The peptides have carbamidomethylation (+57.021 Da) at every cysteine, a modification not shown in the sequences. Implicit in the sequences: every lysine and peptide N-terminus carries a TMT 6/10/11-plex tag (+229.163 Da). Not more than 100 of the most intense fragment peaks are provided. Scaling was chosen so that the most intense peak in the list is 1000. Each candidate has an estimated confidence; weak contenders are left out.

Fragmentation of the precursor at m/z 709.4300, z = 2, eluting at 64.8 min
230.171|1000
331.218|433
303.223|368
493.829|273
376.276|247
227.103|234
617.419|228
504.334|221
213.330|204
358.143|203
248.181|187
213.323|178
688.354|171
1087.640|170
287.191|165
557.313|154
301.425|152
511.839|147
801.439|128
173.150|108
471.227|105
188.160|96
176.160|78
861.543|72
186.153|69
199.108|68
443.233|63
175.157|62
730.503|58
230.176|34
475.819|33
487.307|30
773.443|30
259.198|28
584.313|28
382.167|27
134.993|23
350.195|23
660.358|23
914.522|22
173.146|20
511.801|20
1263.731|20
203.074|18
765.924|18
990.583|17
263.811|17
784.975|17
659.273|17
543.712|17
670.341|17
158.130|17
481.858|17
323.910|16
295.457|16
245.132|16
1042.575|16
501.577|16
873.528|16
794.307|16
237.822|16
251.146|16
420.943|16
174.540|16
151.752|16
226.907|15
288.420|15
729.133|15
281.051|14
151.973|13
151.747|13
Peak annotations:
- intact tag, 230.171
- a(1), 303.223
- b(1), 331.218
- int(PEM), 358.143
- y(1), 376.276
- int(PEMI), 471.227
- y(2)-NH3, 487.307
- y(2), 504.334
- b(3), 557.313
- int(PEMII), 584.313
- y(3), 617.419
- a(4), 660.358
- b(4)-H2O, 670.341
- b(4), 688.354
- y(4), 730.503
- a(5), 773.443
- b(5), 801.439
- y(5), 861.543
- b(6), 914.522
- y(6), 990.583
- b(7), 1042.575
- y(7), 1087.640
Best hit: TPEMIIQK
Posterior probability: 99%
Formula: C58[13C]8H114N12[15N]2O17S
Precursor error: +2.7 ppm
Share of listed intensity explained: 58%
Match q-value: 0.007
Source protein: AHNAK nucleoprotein (Ahnak, E9Q616)
Position in protein: 496-503
Organism: Mus musculus
Residues the ladder does not order: none

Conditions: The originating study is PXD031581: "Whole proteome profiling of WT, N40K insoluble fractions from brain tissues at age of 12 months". The specimen is from Mus musculus. Conditions of this sample: run type: fraction series; material: hippocampus; time: 12 months of age; extract: RIPA-insoluble fraction (8 M urea, 2% SDS); tmt mix: wild type and N40K transgenic; fraction: 15. Protein cleavage by trypsin. Peptides were fragmented with HCD and the spectra were recorded on Q Exactive HF.